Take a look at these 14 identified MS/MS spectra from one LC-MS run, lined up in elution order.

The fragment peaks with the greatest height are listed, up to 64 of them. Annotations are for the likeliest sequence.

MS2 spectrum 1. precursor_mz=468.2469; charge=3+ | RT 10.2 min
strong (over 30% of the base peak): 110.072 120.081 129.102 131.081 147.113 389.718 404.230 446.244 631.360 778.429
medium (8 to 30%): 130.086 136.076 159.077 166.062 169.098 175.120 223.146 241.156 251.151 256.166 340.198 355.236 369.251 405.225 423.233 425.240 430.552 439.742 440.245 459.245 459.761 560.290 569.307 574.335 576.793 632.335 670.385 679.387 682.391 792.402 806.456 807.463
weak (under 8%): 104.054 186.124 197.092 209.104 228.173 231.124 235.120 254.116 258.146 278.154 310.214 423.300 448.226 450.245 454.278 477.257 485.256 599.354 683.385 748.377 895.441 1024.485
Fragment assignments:
- y1 +R, 175.120
- y3 +TF, 423.233
- y4 +H, 560.290
- y6 +ST, 748.377
- y7 +F, 895.441
- y7(2+), 448.226
- y8 +E, 1024.485
- y9(2+) +K, 576.793
- y10(3+) +H, 430.552
- b2 +IH, 251.151
- y3-H2O, 405.225
- imm. H, 110.072
- imm. F, 120.081
Best match: IHKEFSTHTFR
ID confidence: 99%
Next best: none close
Formula: C64H95N19O17 | Calculated monoisotopic mass: 1401.7153 Da | Bond coverage: 8 of 10 | Protein: Phage integrase (xerD-like, Q6M017) | Position in protein: 119-129

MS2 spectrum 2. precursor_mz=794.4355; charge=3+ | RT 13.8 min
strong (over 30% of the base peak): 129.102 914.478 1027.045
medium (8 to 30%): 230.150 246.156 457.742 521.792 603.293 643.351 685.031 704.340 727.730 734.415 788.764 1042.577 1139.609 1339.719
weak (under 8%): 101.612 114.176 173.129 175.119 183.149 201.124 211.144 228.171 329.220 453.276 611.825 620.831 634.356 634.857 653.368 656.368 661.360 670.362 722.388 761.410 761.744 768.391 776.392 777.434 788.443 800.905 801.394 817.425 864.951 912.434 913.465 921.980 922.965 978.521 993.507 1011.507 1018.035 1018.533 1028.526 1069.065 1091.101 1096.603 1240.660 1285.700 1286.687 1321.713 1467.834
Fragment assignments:
- y1 +R, 175.119
- y2 +A, 246.156
- y5 +PME, 603.293
- y6 +T, 704.340
- y7 +I, 817.425
- y8 +P, 914.478
- y8(2+), 457.742
- y9 +K, 1042.577
- y9(2+), 521.792
- y12 +GSV, 1285.700
- y12(2+), 643.351
- y15(2+) +EAD, 800.905
- y16(2+) +K, 864.951
- y17(2+) +N, 921.980
- y18(2+) +I, 978.521
- y19(2+) +P, 1027.045
- y19(3+), 685.031
- y20(2+) +K, 1091.101
- y20(3+), 727.730
- y21(3+) +T, 761.410
- b2 +VT, 201.124
- b3 +K, 329.220
- b10, 1096.603
- b12 +GS, 1240.660
- b12(2+), 620.831
- b13 +V, 1339.719
- b13(2+), 670.362
- b14 +K, 1467.834
- b14(2+), 734.415
- y12-H2O(2+), 634.356
- y17-NH3(2+), 913.465
- y19-H2O(2+), 1018.035
- y19-NH3(2+), 1018.533
- b12-H2O(2+), 611.825
- b13-H2O, 1321.713
- b13-H2O(2+), 661.360
- a2, 173.129
- precursor-H2O(3+), 788.443
- precursor-NH3(3+), 788.764
- int. PI-CO, 183.149
- int. PI, 211.144
- int. VK, 228.171
- int. TK, 230.150
- int. PINKEA, 653.368
- y12-H2O(2+)+i, 634.857
- y21(3+)+i, 761.744
Best match: VTKPINKEADGSVKPITPMEAR
ID confidence: 99%
Next best: none close
Formula: C103H177N29O33S | Calculated monoisotopic mass: 2380.2784 Da | Bond coverage: 16 of 21 | Protein: DNA-directed RNA polymerase (rpoB2, Q6LXJ0) | Position in protein: 59-80

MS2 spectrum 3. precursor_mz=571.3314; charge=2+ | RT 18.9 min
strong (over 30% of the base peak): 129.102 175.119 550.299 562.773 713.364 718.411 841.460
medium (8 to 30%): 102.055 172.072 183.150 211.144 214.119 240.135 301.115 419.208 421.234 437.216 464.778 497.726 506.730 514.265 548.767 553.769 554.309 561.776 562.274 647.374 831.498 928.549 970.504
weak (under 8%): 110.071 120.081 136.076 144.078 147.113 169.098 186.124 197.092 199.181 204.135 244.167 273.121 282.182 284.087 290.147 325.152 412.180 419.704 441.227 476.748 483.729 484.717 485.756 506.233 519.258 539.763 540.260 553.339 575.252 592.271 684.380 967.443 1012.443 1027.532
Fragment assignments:
- y1 +K, 147.113
- y2 +G, 204.135
- y7, 647.374
- y8 +A, 718.411
- y9 +I, 831.498
- y10 +P, 928.549
- y10(2+), 464.778
- b2 +VN, 214.119
- y1-H2O, 129.102
- b2-NH3, 197.092
- a2, 186.124
Best match: VNPIAGTTAIGK
ID confidence: 99%
Next best: none close
Formula: C50H88N14O16 | Calculated monoisotopic mass: 1140.6503 Da | Bond coverage: 6 of 11 | Protein: Anthranilate synthase component 1 (trpE, Q6LYI5) | Position in protein: 250-261
Apparently also in the isolation window: NGEKYLFDR (2+, m/z 571.29): b2 172.072, y1 175.119, y2 290.147, b3 301.115, y3 437.216, y4 550.299, b5 592.271, y5 713.364, y6 841.460, y7 970.504

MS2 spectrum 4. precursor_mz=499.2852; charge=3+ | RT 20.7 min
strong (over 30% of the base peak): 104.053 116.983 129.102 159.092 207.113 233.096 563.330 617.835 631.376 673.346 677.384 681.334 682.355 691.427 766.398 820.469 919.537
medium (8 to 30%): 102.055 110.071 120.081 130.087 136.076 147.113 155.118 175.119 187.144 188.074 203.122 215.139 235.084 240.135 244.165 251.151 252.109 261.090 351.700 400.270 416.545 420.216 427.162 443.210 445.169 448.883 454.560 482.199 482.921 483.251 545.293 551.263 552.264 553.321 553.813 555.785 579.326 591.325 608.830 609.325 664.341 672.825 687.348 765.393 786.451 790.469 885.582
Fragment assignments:
- y1 +K, 147.113
- y6, 677.384
- y7 +L, 790.469
- y11(2+), 631.376
- y1-H2O, 129.102
- y1-NH3, 130.087
- a2, 207.113
- imm. E, 102.055
- imm. F, 120.081
Best match: SFKELTLSKDSLK
ID confidence: 90%
Next best: none close
Formula: C67H114N16O22 | Calculated monoisotopic mass: 1494.8294 Da | Bond coverage: 4 of 12 | Protein: Uncharacterized protein (MMP0113, Q6M105) | Position in protein: 8-20
Apparently also in the isolation window: MEEWVEKYRPK (3+, m/z 498.92): y2 244.165, b2 261.090, y3 400.270, y4 563.330, y5 691.427, y6 820.469, y7 919.537

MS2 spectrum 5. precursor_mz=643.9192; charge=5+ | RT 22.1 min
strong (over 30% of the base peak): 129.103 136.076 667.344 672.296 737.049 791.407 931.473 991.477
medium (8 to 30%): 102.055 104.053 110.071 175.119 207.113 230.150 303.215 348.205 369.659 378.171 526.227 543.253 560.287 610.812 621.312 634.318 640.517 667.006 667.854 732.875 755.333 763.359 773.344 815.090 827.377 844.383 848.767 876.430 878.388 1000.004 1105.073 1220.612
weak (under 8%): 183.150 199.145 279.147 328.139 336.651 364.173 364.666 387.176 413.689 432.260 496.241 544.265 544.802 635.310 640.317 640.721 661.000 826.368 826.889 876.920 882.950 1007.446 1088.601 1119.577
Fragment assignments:
- y1 +R, 175.119
- y2 +K, 303.215
- y3 +E, 432.260
- y5 +SD, 634.318
- y6 +E, 763.359
- y7 +D, 878.388
- y8 +L, 991.477
- y8(2+), 496.241
- y9 +K, 1119.577
- y9(2+), 560.287
- y10 +T, 1220.612
- y10(2+), 610.812
- y12(2+) +MI, 732.875
- y15(2+) +SNV, 882.950
- y16(2+) +P, 931.473
- y16(3+), 621.312
- y17(2+) +H, 1000.004
- y17(3+), 667.006
- y19(2+) +PI, 1105.073
- y19(3+), 737.049
- y20(3+) +Y, 791.407
- y21(3+) +A, 815.090
- y22(3+) +T, 848.767
- b5, 543.253
- b6 +E, 672.296
- b6(2+), 336.651
- b7 +T, 773.344
- b7(2+), 387.176
- b8 +A, 844.383
- b9 +Y, 1007.446
- b15(2+), 826.889
- b16(2+) +V, 876.430
- b5-NH3, 526.227
- b6-NH3(2+), 328.139
- b7-H2O, 755.333
- b7-H2O(2+), 378.171
- b8-H2O, 826.368
- b8-H2O(2+), 413.689
- precursor-H2O(5+), 640.317
- precursor-NH3(5+), 640.517
- int. TK, 230.150
- int. PIH, 348.205
- imm. E, 102.055
- imm. M, 104.053
- imm. H, 110.071
- imm. Y, 136.076
- precursor-NH3(5+)+i, 640.721
- y17(3+)+i, 667.344
Best match: KQDGNETAYPIHPSNVMITKLDESDEKR
ID confidence: 99%
Next best: none close
Formula: C136H219N39O49S | Calculated monoisotopic mass: 3214.5565 Da | Bond coverage: 19 of 27 | Protein: Large ribosomal subunit protein uL24 (rpl24, Q6LXE2) | Position in protein: 86-113

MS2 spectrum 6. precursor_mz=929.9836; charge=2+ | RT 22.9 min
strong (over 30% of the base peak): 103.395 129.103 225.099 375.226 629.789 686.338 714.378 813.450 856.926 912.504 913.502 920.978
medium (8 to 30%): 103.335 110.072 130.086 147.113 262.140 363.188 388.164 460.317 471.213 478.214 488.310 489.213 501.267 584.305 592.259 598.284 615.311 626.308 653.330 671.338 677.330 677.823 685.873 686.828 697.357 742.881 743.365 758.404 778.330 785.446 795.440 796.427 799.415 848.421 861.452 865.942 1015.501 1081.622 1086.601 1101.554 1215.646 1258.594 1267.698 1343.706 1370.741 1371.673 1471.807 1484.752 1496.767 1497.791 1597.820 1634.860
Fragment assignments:
- y1 +K, 147.113
- y2 +D, 262.140
- y3 +I, 375.226
- y4 +L, 488.310
- y9, 1086.601
- y10 +E, 1215.646
- y11 +Q, 1343.706
- y12 +K, 1471.807
- y13 +Y, 1634.860
- y14(2+) +S, 861.452
- b2 +HS, 225.099
- b3 +Y, 388.164
- b8, 1015.501
- b10 +NE, 1258.594
- b10(2+), 629.789
- b11 +I, 1371.673
- b11(2+), 686.338
- b12 +L, 1484.752
- b12(2+), 742.881
- b13 +I, 1597.820
- b13(2+), 799.415
- b14(2+) +D, 856.926
- y1-H2O, 129.103
- y1-NH3, 130.086
- b5-H2O, 626.308
- b11-H2O(2+), 677.330
- b11-NH3(2+), 677.823
- b14-NH3(2+), 848.421
- precursor-H2O(2+), 920.978
- imm. H, 110.072
Best match: HSYKQEEINEILIDK
ID confidence: 99%
Next best: none close
Formula: C82H131N21O28 | Calculated monoisotopic mass: 1857.9472 Da | Bond coverage: 12 of 14 | Protein: uroporphyrinogen-III C-methyltransferase (cobA, Q6LYM4) | Position in protein: 60-74

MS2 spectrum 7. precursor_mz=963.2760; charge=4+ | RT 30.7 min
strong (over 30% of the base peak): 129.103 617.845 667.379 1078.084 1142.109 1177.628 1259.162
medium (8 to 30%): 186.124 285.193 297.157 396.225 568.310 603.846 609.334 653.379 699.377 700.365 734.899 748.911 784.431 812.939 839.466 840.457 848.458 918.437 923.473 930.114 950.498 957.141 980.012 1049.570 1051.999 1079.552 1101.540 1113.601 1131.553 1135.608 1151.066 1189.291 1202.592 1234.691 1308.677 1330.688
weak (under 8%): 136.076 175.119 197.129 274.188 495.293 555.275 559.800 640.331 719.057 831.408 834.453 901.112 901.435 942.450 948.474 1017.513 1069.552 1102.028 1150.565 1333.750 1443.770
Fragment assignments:
- y1 +R, 175.119
- y6, 700.365
- y7 +M, 831.408
- y8 +S, 918.437
- y9 +V, 1017.513
- y10 +N, 1131.553
- y11 +A, 1202.592
- y12 +K, 1330.688
- y13 +I, 1443.770
- y17(2+), 923.473
- y18(2+) +I, 980.012
- y20(2+) +PV, 1078.084
- y20(3+), 719.057
- y21(2+) +A, 1113.601
- y22(2+) +G, 1142.109
- y23(2+) +A, 1177.628
- y24(2+) +Y, 1259.162
- y25(2+) +V, 1308.677
- y34(3+), 1189.291
- b3 +VGK, 285.193
- b6 +PEE, 640.331
- b8 +KA, 839.466
- b11 +PAQ, 1135.608
- b11(2+), 568.310
- b12 +V, 1234.691
- b12(2+), 617.845
- b13 +V, 1333.750
- b13(2+), 667.379
- b14(2+) +Y, 748.911
- b15(2+) +A, 784.431
- b16(2+) +G, 812.939
- b17(2+) +A, 848.458
- y20-NH3(2+), 1069.552
- b11-NH3(2+), 559.800
- b12-NH3(2+), 609.334
- a2, 129.103
- int. GK, 186.124
- int. PV, 197.129
- int. PAQ, 297.157
- int. PAQV, 396.225
- int. PAQVV, 495.293
- imm. Y, 136.076
Best match: VGKPEEKAPAQVVYAGAPVITATEIKANVSMPEVAER
ID confidence: 90%
Next best: none close
Formula: C170H281N45O54S | Calculated monoisotopic mass: 3849.0346 Da | Bond coverage: 21 of 36 | Protein: Phosphoenolpyruvate synthase (ppsA, Q6LY97) | Position in protein: 442-478

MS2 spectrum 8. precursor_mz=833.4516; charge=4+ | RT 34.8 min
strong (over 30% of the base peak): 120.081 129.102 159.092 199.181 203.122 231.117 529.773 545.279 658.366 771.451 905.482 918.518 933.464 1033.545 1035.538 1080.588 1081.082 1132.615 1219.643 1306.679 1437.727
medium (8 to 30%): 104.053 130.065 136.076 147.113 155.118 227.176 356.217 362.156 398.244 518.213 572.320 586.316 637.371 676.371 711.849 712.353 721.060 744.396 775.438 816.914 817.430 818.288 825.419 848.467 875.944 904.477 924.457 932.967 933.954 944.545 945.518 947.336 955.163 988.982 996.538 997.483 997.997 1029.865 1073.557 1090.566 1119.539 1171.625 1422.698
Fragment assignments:
- y1 +K, 147.113
- y6, 676.371
- y7 +V, 775.438
- y8 +E, 904.477
- y10 +SV, 1090.566
- y18(2+), 996.538
- y20(2+) +PA, 1080.588
- y28(3+), 1035.538
- b2 +II, 227.176
- b3 +E, 356.217
- b9(2+), 529.773
- b10 +I, 1171.625
- b10(2+), 586.316
- y1-H2O, 129.102
- y10-NH3, 1073.557
- a2, 199.181
- imm. F, 120.081
- y20(2+)+i, 1081.082
Best match: IIEISNHHNIPAFVIGKIEDSVEVNGETKK
ID confidence: 90%
Next best: none close
Formula: C148H240N40O47 | Calculated monoisotopic mass: 3329.7620 Da | Bond coverage: 10 of 29 | Protein: Phosphoribosylformylglycinamidine cyclo-ligase (purM, Q6LXU3) | Position in protein: 305-334
Apparently also in the isolation window: VMMSSVDFIINQQR (2+, m/z 834.42): b2 231.117, b3 362.156, y4 545.279, y5 658.366, y6 771.451, y7 918.518, y8 1033.545, y9 1132.615, y10 1219.643, y11 1306.679, y12 1437.727

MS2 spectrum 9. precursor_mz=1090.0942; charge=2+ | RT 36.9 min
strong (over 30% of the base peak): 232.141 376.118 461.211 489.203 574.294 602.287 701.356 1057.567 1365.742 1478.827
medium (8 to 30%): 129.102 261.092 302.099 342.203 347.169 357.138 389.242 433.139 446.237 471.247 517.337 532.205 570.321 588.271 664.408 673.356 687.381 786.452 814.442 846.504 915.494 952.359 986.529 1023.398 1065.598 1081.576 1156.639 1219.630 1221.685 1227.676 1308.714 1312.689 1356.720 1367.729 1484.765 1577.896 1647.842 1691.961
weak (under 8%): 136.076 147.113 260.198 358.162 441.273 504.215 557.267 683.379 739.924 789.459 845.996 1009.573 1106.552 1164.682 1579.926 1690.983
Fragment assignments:
- y1 +K, 147.113
- y2 +L, 260.198
- y3 +E, 389.242
- y4 +K, 517.337
- y5 +F, 664.408
- y10, 1065.598
- y12 +GV, 1221.685
- y13 +S, 1308.714
- y14 +G, 1365.742
- y14(2+), 683.379
- y15 +I, 1478.827
- y15(2+), 739.924
- y16 +V, 1577.896
- y16(2+), 789.459
- y17 +I, 1690.983
- y17(2+), 845.996
- b2 +ME, 261.092
- b3 +D, 376.118
- b4 +I, 489.203
- b5 +I, 602.287
- b6 +V, 701.356
- b7 +I, 814.442
- y1-H2O, 129.102
- y7-H2O, 846.504
- a4, 461.211
- a5, 574.294
- a7, 786.452
- precursor-NH3(2+), 1081.576
- int. DII, 342.203
- int. EDI, 358.162
- int. DIIV, 441.273
- int. EDII, 471.247
Best match: MEDIIVIGSGVGGSTVFKELK
ID confidence: 99%
Next best: none close
Formula: C97H163N23O31S | Calculated monoisotopic mass: 2178.1606 Da | Bond coverage: 14 of 20 | Protein: Conserved hypothetical archaeal protein (MMP0409, Q6M062) | Position in protein: 1-21

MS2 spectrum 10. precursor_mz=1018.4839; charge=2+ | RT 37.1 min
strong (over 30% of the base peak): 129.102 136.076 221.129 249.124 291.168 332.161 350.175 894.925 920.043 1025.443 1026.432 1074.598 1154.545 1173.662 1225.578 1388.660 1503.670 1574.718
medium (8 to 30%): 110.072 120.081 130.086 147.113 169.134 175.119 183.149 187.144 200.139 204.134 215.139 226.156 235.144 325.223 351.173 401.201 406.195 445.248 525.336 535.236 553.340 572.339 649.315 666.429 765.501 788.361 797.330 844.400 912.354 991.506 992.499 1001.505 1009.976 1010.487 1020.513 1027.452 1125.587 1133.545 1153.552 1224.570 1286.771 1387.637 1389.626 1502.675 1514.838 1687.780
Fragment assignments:
- y1 +K, 147.113
- y2 +G, 204.134
- y3 +S, 291.168
- y4 +D, 406.195
- y5 +E, 535.236
- y7 +FD, 797.330
- y8 +D, 912.354
- y9 +L, 1025.443
- y10 +K, 1153.552
- y11 +A, 1224.570
- y12 +Y, 1387.637
- y13 +D, 1502.675
- b2 +TF, 249.124
- b3 +T, 350.175
- b6 +IAD, 649.315
- y1-H2O, 129.102
- y1-NH3, 130.086
- b3-H2O, 332.161
- b4-H2O, 445.248
- a2, 221.129
- precursor-NH3(2+), 1009.976
- int. TIAD, 401.201
- imm. F, 120.081
- imm. Y, 136.076
- y11+i, 1225.578
Best match: TFTIADYAKLDFDEDSGK
ID confidence: 99%
Next best: none close
Formula: C91H134N20O33 | Calculated monoisotopic mass: 2034.9422 Da | Bond coverage: 14 of 17 | Protein: S-layer protein (slp, Q6M088) | Position in protein: 430-447

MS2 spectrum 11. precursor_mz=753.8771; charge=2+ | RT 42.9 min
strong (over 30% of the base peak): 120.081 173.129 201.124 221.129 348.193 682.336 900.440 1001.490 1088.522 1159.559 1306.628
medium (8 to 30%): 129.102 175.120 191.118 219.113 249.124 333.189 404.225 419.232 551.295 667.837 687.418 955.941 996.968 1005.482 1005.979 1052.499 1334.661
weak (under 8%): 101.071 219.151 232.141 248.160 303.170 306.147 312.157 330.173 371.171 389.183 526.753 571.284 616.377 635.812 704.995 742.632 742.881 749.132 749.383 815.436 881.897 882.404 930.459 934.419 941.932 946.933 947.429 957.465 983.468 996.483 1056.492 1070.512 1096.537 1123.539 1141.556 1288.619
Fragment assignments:
- y1 +R, 175.120
- y2 +G, 232.141
- y3 +T, 333.189
- y4 +A, 404.225
- y5 +F, 551.295
- y6 +M, 682.336
- y8 +FA, 900.440
- y9 +T, 1001.490
- y10 +S, 1088.522
- y11 +A, 1159.559
- y12 +F, 1306.628
- b2 +TV, 201.124
- b3 +F, 348.193
- b4 +A, 419.232
- y10-H2O, 1070.512
- y11-H2O, 1141.556
- y11-H2O(2+), 571.284
- y12-H2O, 1288.619
- a2, 173.129
- int. FA-CO, 191.118
- int. FA, 219.113
- int. TF-CO, 221.129
- int. TF, 249.124
- int. FAS, 306.147
- imm. F, 120.081
Best match: TVFASTFAMFATGR
ID confidence: 99%
Next best: none close
Formula: C69H103N17O19S | Calculated monoisotopic mass: 1505.7337 Da | Bond coverage: 11 of 13 | Protein: Transketoloase, C terminal half (MMP1113, Q6LY78) | Position in protein: 73-86

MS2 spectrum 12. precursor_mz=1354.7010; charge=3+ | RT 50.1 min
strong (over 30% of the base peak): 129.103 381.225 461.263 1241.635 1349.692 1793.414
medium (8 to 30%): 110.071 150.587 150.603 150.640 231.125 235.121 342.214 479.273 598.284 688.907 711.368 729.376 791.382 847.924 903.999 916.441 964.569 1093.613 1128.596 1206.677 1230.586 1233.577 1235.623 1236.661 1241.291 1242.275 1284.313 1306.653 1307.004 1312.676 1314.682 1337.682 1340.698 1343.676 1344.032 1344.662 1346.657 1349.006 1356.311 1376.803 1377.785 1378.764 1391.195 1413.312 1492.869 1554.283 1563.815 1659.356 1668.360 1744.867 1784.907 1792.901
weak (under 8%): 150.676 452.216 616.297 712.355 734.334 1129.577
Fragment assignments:
- y3 +PHK, 381.225
- y8, 964.569
- y9 +E, 1093.613
- y12 +GII, 1376.803
- y12(2+), 688.907
- y20(2+), 1128.596
- b3 +NVK, 342.214
- b4 +H, 479.273
- b13(2+), 734.334
- y1-H2O, 129.103
- y28-H2O(2+), 1563.815
- b4-H2O, 461.263
- imm. H, 110.071
Best match: NVKHPNNNAEDYALIISSFENSIDGIIEVNRLTPHK
ID confidence: 90%
Next best: none close
Formula: C178H281N51O58 | Calculated monoisotopic mass: 4061.0607 Da | Bond coverage: 8 of 35 | Protein: UDP-N-acetylglucosamine 3-dehydrogenase (MMP0352, Q6M0B9) | Position in protein: 194-229

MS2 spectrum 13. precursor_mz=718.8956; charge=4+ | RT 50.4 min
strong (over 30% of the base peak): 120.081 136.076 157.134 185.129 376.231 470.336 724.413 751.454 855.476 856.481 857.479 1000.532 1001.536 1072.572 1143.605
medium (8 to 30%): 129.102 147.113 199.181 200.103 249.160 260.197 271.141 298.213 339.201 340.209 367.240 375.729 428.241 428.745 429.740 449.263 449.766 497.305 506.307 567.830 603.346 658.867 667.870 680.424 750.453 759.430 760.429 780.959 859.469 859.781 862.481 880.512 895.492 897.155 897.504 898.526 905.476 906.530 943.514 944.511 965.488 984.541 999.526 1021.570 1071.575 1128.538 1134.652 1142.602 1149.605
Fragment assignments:
- y1 +K, 147.113
- y2 +L, 260.197
- y4 +PI, 470.336
- y8, 906.530
- y9 +D, 1021.570
- y10 +L, 1134.652
- y10(2+), 567.830
- y11(2+) +A, 603.346
- y12(2+) +E, 667.870
- y13(2+) +L, 724.413
- y14(2+) +I, 780.959
- y15(2+) +Y, 862.481
- y17(2+) +PF, 984.541
- b2 +AI, 185.129
- b3 +L, 298.213
- b8, 905.476
- b10 +PF, 1149.605
- y1-H2O, 129.102
- y12-H2O(2+), 658.867
- a2, 157.134
- imm. F, 120.081
- imm. Y, 136.076
Best match: AILYNSKDPFYILEALDGHLEPILK
ID confidence: 99%
Next best: none close
Formula: C136H210N30O38 | Calculated monoisotopic mass: 2871.5422 Da | Bond coverage: 14 of 24 | Protein: HEAT repeat protein (MMP1033, Q6LYF8) | Position in protein: 456-480
Apparently also in the isolation window: QAAIPVVAFIAAGSPPMILER (3+, m/z 717.74): b2 200.103, b3 271.141, b8 750.453, y7 855.476, y9 999.526

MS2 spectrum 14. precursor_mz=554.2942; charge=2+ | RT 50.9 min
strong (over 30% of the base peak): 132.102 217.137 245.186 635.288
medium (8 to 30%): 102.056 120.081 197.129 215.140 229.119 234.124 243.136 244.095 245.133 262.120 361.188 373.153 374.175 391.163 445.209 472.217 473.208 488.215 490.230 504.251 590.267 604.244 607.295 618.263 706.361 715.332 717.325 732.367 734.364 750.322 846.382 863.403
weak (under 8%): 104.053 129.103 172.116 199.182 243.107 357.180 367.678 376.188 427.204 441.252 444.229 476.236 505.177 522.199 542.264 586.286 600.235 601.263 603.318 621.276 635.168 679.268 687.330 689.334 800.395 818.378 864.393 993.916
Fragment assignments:
- y1 +I, 132.102
- y2 +L, 245.186
- b2 +MI, 245.133
- b3 +E, 374.175
- b4 +N, 488.215
- b5 +F, 635.288
- b6 +V, 734.364
- b7 +E, 863.403
- b5-NH3, 618.263
- b6-NH3, 717.325
- b7-NH3, 846.382
- a2, 217.137
- a5, 607.295
- a6, 706.361
- int. IE-CO, 215.140
- int. VE, 229.119
- int. NF-CO, 234.124
- int. IE, 243.136
- int. EN, 244.095
- int. NF, 262.120
- int. IEN, 357.180
- int. NFV, 361.188
- int. ENF-H2O, 373.153
- int. FVE, 376.188
- int. ENF, 391.163
- int. ENFV, 490.230
- imm. E, 102.056
- imm. M, 104.053
- imm. F, 120.081
Best match: MIENFVELI
ID confidence: 99%
Next best: none close
Formula: C51H82N10O15S | Calculated monoisotopic mass: 1106.5682 Da | Bond coverage: 7 of 8 | Protein: Imidazole glycerol phosphate synthase subunit HisH 1 (hisH1, P61782) | Position in protein: 195-203

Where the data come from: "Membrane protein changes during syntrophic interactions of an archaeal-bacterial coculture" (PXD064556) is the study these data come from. The study covers Nitratidesulfovibrio vulgaris str. Hildenborough and Methanococcus maripaludis S2. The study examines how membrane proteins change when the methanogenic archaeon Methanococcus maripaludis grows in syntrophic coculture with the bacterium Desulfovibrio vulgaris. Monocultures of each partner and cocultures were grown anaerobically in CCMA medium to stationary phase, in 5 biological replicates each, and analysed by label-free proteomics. Sample details: treatment: monoculture; material: whole cells; medium: CCMA medium, anaerobic, 37 °C; time: stationary phase. Digestion was done with trypsin. MS/MS on Orbitrap Exploris 480, fragmentation by HCD.